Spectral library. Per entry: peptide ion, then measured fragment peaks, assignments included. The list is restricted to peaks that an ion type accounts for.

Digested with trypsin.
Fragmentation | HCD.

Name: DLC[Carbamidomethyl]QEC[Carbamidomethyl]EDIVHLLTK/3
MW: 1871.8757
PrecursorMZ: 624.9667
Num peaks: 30
129.101 16 y1-H2O
130.085 9 y1-NH3
133.042 28 C(cam) immonium
147.112 12 y1
201.122 100 a2
215.137 4 int LT
229.116 15 b2
230.148 5 y2-H2O
237.133 5 int VH
248.159 21 y2
251.149 10 int HL
272.067 14 int EC[Carbamidomethyl]-H2O
289.095 17 int C[Carbamidomethyl]Q
290.076 7 int EC[Carbamidomethyl]
350.215 14 int IVH
361.242 20 y3
364.232 5 int HLL
389.146 9 b3
400.127 4 int C[Carbamidomethyl]QE-H2O
405.105 9 int C[Carbamidomethyl]ED
418.136 8 int C[Carbamidomethyl]QE
463.301 6 int IVHL
474.325 13 y4
593.373 5 y5-H2O
611.383 23 y5
710.452 16 y6
823.535 5 y7
938.556 6 y8
1067.600 4 y9
1227.641 4 y10
ID confidence: 0.99

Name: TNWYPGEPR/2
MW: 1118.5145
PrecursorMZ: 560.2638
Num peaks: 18
84.044 25 E-H2O immonium
87.055 16 N immonium
102.054 12 E immonium
136.075 54 Y immonium
158.091 9 y1-NH3
159.091 99 W immonium
175.118 33 y1
188.101 7 a2
198.086 9 b2-H2O
199.070 14 b2-NH3
216.096 100 b2
255.144 9 y2-NH3
272.170 85 y2
278.145 9 y5²⁺
402.176 20 b3
458.235 7 y4
555.285 97 y5
718.347 21 y6
ID confidence: 0.99

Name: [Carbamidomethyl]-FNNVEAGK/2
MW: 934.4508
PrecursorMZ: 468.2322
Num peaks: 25
72.081 13 V immonium
84.045 3 E-H2O immonium
84.081 19 K-NH3 immonium
87.056 4 N immonium
102.055 3 E immonium
120.081 25 F immonium
129.102 20 y1-H2O
130.086 8 y1-NH3
147.112 11 y1
177.102 100 a1
186.123 7 y2-H2O
204.134 16 y2
214.118 3 int NV
229.093 7 int NN
275.170 20 y3
319.139 5 b2
328.160 3 int NNV
386.203 7 y4-H2O
404.213 11 y4
414.198 3 int NVEA
433.181 3 b3
503.282 5 y5
617.326 12 y6
714.340 6 y7-NH3
731.367 12 y7
ID confidence: 0.90